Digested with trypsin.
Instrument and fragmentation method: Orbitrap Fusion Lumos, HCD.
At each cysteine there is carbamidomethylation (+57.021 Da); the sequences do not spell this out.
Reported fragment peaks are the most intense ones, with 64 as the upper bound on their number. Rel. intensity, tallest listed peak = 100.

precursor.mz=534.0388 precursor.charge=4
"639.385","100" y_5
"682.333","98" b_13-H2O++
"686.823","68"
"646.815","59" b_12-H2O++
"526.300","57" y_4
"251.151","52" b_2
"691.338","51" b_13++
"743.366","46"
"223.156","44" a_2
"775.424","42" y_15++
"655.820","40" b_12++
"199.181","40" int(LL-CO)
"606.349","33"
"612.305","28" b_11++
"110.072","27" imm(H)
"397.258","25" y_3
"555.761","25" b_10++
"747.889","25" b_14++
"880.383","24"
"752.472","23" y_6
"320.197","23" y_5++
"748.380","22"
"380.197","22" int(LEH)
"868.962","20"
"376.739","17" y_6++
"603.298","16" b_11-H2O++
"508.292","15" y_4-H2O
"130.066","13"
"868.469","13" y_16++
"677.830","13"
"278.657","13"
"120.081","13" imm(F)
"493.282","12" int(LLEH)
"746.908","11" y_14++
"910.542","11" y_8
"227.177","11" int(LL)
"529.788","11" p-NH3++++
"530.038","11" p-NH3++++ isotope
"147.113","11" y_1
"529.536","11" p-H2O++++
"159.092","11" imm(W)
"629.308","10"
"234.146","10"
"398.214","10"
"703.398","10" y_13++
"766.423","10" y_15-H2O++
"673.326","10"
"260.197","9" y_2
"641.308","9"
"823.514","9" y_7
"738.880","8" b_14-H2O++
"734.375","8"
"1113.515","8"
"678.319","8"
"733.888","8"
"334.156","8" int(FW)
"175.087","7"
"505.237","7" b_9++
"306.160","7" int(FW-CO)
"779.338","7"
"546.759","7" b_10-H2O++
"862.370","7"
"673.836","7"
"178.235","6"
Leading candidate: HIFWGSGSHTLSALLEHLK (0.99)
Modifications: none
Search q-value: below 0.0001
Neutral mass: 2132.126 Da